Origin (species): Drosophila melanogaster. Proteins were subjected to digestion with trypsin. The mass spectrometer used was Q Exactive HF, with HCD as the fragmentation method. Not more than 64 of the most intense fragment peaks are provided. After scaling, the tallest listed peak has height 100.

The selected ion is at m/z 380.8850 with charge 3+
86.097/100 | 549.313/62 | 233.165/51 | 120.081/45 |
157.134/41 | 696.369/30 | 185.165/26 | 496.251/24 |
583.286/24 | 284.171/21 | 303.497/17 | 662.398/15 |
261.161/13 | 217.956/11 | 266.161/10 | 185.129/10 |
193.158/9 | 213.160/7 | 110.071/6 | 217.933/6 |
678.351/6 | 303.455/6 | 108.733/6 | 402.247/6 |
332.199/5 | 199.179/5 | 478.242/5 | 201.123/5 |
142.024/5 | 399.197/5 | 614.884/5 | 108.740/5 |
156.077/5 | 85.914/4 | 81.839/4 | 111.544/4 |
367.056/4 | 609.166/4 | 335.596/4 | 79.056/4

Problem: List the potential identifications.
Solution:
1) ALFIISPDHK [99%]

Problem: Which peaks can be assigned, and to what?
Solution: imm L/I 86.10 | imm H 110.07 | imm F 120.08 | a2+ 157.13 | b2+ 185.13 | internal IS 201.12 | internal LF-CO 233.17 | internal LF 261.16 | y2-H2O+ 266.16 | y2+ 284.17 | b3+ 332.20 | y3+ 399.20 | y4-H2O+ 478.24 | y4+ 496.25 | y5+ 583.29 | y6-H2O+ 678.35 | y6+ 696.37

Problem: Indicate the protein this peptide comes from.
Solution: 1-Cys peroxiredoxin (Prx6c, Q9GPQ0), residues 128 to 137; number of other genes with the same peptide: 2.

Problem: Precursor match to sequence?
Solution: m/z (calc) = 380.8852; error = -0.6 ppm.